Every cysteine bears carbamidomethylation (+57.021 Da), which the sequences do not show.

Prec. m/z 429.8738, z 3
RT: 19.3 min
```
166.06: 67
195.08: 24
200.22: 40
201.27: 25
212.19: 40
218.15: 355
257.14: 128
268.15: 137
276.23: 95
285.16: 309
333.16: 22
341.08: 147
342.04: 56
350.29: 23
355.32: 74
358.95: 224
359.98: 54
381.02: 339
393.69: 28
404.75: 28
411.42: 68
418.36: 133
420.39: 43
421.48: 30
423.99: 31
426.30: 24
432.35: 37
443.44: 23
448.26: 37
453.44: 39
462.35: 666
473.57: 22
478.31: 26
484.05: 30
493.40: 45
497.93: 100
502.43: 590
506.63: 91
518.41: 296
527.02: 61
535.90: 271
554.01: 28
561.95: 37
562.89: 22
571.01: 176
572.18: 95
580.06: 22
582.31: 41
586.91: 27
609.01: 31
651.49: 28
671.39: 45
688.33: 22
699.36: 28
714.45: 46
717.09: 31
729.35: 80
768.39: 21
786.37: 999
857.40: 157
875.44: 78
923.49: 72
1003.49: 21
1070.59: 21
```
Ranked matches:
  FHGGGREDVDAK (0.99)
PTMs: none | Chemical formula: C54H82N18O19 | Bonds covered: 5 of 11 | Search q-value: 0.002 | Precursor neutral mass: 1286.600 Da | Order not shown by the fragments: G3-D8, A11-K12
Identified fragments: 502.43 y10++ | 218.15 y2 | 285.16 b2 | 535.90 b10++ | 571.01 y11++ | 268.15 b2-NH3 | 257.14 a2 | 432.35 y4 | 478.31 b9++ | 333.16 y3 | 1003.49 y10 | 1070.59 b10

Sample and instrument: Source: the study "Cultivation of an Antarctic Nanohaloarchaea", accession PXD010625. Conditions of this sample: run type: fraction series; organism: Candidatus Nanohaloarchaeum antarcticus with Halorubrum lacusprofundi (enrichment co-culture); material: cells (whole cell protein extract); extract: SDS-PAGE gel slice, in-gel trypsin digest; fraction: gel slice 52-95 kDa. Digestion enzyme: trypsin. For these measurements the instrument was Orbitrap Fusion Lumos. The fragment scans are low resolution (about ±0.5 m/z).